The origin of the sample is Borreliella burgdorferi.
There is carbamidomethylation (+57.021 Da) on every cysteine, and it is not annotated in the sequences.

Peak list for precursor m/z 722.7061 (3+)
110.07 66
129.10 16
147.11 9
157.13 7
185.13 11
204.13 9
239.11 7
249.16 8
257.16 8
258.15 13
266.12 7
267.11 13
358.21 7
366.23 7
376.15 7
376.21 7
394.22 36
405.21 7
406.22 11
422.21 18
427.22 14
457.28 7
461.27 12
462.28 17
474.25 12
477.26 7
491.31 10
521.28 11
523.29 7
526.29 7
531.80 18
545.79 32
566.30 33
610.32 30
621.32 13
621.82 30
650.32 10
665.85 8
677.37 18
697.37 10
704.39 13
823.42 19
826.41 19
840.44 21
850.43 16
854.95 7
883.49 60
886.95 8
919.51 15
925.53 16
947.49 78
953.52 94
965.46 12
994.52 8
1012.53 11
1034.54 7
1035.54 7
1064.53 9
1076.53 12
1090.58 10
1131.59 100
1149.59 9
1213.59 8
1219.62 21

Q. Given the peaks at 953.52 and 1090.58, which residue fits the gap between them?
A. The separation is 137.06, consistent with histidine (H) at residue mass 137.06.

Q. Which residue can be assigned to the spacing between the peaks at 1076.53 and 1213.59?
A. Between the peaks lies a gap of 137.06, matching histidine (H), for which the residue mass is 137.06.

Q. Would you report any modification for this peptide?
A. Yep: oxidation on M17.

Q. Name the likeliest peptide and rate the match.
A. KGAHPVSYLHEPSIEVM(+15.99)QK - high

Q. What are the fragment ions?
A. Imm-H 110.07, y1-H2O+ 129.10, y1+ 147.11, int. HE-CO 239.11, b3+ 257.16, y2-NH3+ 258.15, int. GAH 266.12, int. HE 267.11, y3-CH4SO+ 358.21, a4+ 366.23, int. EVM(+15.99) 376.15, b4-H2O+ 376.21, b4+ 394.22, y3+ 422.21, int. EPSI 427.22, y4-CH4SO+ 457.28, y8++ 474.25, b9++ 477.26, y4+ 521.28, int. PSIEV 526.29, b10++ 545.79, b11++ 610.32, y5+ 650.32, b7+ 677.37, int. PVSYLH 697.37, b15++ 823.42, b8+ 840.44, y7+ 850.43, y15-CH4SO++ 854.95, y8-CH4SO+ 883.49, y15++ 886.95, a9+ 925.53, y8+ 947.49, b9+ 953.52, y9-CH4SO+ 1012.53, y9+ 1076.53, b10+ 1090.58, y10-CH4SO+ 1149.59, y10+ 1213.59, b11+ 1219.62

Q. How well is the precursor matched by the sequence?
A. A theoretical m/z of 722.7053 puts the error at +1.2 ppm.

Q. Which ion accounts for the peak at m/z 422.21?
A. Identity of m/z 422.21: y3+ - the last 3 residues (MQK), charge 1+.

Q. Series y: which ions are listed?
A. y1, y3, y4, y5, y7, y8, y9, y10 and y15.